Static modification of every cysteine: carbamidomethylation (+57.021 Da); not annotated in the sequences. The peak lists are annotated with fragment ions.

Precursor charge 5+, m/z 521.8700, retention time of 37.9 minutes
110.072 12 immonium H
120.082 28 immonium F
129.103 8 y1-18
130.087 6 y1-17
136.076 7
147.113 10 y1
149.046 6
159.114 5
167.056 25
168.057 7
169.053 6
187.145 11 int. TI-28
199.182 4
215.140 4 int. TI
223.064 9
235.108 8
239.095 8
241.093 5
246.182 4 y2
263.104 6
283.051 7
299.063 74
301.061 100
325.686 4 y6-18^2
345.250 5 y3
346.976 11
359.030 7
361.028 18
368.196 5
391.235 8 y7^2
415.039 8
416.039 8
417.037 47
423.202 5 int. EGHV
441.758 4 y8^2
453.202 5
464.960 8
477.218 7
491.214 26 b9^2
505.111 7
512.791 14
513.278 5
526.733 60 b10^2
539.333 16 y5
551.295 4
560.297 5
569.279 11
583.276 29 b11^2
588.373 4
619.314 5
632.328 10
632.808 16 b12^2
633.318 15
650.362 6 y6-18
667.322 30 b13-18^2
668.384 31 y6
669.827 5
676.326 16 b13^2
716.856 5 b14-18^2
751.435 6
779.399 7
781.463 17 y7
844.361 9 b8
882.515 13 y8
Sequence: FNSHESAAHAIVSVN(deam)GTTIEGHVVK
Confidence: 0.98
Elemental formula: C113H177N33O38
Calculated mass: 2604.2932 Da
Protein: Cytotoxic granule associated RNA binding protein TIA1 (TIA1, P31483)
Position in protein: 256-280
Observed mass: 2604.314 Da
Order taken from the database: F1-A8, V14-T17, G21-H22

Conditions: Sample organism: Homo sapiens. enzyme=trypsin. The experiment used HCD for fragmentation.